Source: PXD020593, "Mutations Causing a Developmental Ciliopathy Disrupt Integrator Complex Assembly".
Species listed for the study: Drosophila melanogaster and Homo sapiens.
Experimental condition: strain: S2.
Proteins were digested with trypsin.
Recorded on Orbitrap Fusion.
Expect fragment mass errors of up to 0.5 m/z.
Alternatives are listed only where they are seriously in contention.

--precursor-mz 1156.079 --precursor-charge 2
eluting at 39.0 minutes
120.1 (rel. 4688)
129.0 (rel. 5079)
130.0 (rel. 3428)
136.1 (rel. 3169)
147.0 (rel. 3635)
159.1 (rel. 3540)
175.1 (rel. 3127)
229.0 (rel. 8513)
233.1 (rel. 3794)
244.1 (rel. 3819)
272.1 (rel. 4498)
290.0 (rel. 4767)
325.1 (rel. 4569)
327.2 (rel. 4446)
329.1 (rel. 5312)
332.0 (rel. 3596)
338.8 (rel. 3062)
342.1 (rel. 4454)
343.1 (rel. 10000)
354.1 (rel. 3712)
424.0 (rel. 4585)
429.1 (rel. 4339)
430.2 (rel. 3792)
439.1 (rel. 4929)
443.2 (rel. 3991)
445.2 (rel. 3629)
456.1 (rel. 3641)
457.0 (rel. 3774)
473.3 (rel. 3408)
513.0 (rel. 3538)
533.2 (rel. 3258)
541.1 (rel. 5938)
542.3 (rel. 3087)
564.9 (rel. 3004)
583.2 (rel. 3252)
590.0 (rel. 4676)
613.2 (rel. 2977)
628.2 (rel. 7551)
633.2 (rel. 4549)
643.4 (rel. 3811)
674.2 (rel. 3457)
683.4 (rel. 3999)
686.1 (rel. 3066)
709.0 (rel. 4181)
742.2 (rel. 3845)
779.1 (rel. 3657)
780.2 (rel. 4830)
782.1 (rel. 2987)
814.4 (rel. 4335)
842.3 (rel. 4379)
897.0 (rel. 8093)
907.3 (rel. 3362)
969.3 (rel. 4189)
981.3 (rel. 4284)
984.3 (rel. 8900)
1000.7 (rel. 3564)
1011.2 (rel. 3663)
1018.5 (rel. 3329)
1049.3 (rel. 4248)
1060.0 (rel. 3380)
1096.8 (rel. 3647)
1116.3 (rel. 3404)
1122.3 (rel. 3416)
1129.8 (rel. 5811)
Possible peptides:
1. NNNIIDMVQDAVTAALSHTGAR | 90%
Calculated monoisotopic mass: 2310.1386 Da | Intensity explained: 19% | Backbone bonds with an ion: 8 of 21 | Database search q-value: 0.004 | Observed mass: 2310.143 Da | Order not fixed by the main ion series: I5-D6, M7-V12, T13-L16, H18-A21
Matched peaks:
  175.1 y1 +R
  541.1 y5
  628.2 y6 +S
  984.3 y10
  814.4 y16²⁺
  229.0 b2 +NN
  343.1 b3 +N
  456.1 b4 +I